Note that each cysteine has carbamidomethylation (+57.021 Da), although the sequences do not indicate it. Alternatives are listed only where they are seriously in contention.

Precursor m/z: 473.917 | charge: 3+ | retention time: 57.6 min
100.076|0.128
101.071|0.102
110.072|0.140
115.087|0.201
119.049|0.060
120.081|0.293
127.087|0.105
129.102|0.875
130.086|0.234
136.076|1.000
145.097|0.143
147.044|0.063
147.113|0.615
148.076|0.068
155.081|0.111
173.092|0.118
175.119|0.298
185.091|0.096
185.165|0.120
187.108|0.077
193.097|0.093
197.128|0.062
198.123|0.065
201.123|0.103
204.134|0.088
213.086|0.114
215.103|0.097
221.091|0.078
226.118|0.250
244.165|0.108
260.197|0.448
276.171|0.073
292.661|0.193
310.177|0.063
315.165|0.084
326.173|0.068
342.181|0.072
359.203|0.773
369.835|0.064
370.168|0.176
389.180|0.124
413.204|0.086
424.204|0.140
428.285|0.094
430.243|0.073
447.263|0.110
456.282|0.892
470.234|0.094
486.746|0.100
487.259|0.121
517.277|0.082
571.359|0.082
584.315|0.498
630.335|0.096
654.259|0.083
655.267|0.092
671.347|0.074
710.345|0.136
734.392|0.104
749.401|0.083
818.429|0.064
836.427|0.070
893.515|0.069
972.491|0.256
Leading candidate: ATFKPGFSPQPSR [99%]
Modified residues: none; Molecular formula: C65H98N18O18; Monoisotopic mass: 1418.7306 Da; Explained intensity: 31%; Backbone bonds with an ion: 7 of 12; Protein: Protein phosphatase 1 regulatory subunit 3A (Ppp1r3a, Q99MR9); Organism: Mus musculus; Precursor neutral mass: 1418.729 Da
Fragment annotation: 359.20 = y3 | 584.32 = y5 | 175.12 = y1 | 120.08 = immonium F | 972.49 = y9 | 292.66 = y5^2+ | 145.10 = a2 | 389.18 = int PGFS | 487.26 = y4 | 173.09 = b2 | 155.08 = b2-H2O | 101.07 = immonium Q | 486.75 = y9^2+ | 470.23 = y4-NH3 | 749.40 = b7 | 671.35 = y6 | 430.24 = b4-H2O | 342.18 = y3-NH3 | 836.43 = b8

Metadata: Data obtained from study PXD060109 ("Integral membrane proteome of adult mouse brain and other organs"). In terms of species, the sample is from Mus musculus. Protease used: trypsin.